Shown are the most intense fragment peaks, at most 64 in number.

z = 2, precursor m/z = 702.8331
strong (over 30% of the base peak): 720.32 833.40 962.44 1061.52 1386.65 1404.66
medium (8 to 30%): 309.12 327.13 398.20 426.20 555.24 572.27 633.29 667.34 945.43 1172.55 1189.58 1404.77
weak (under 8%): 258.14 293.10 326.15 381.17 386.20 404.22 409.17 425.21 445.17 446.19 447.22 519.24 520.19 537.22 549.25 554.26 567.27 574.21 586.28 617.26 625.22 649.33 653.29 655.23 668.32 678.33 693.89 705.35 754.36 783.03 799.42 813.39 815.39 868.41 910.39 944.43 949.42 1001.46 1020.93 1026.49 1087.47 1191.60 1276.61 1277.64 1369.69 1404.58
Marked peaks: 404.22 y3, 519.24 y4, 633.29 y5, 720.32 y6, 833.40 y7, 962.44 y8, 1061.52 y9, 1189.58 y10, 1276.61 y11, 572.27 b5, 1001.46 b9, 258.14 y2-H2O, 386.20 y3-H2O, 815.39 y7-H2O, 944.43 y8-H2O, 945.43 y8-NH3, 1172.55 y10-NH3, 586.28 y10-H2O 2+, 326.15 b3-H2O, 327.13 b3-NH3, 425.21 b4-H2O, 426.20 b4-NH3, 554.26 b5-H2O, 555.24 b5-NH3, 667.34 b6-H2O, 868.41 b8-H2O, 1404.66 precursor, 445.17 SNDQ internal
Candidate: QSQVELSNDQEK
ID confidence: high
Modifications: none; Chemical formula: C56H93N17O25; Matched intensity: 65%; Species: Homo sapiens; Specificity: one end was not made by the enzyme

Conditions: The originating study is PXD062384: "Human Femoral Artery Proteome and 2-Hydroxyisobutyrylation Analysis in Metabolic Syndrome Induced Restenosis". The biological source of the sample is Homo sapiens. The protein sample was treated with trypsin for digestion. These spectra were measured on timsTOF Pro. Fragments with a clear isotope pattern were recalculated as singly charged ions.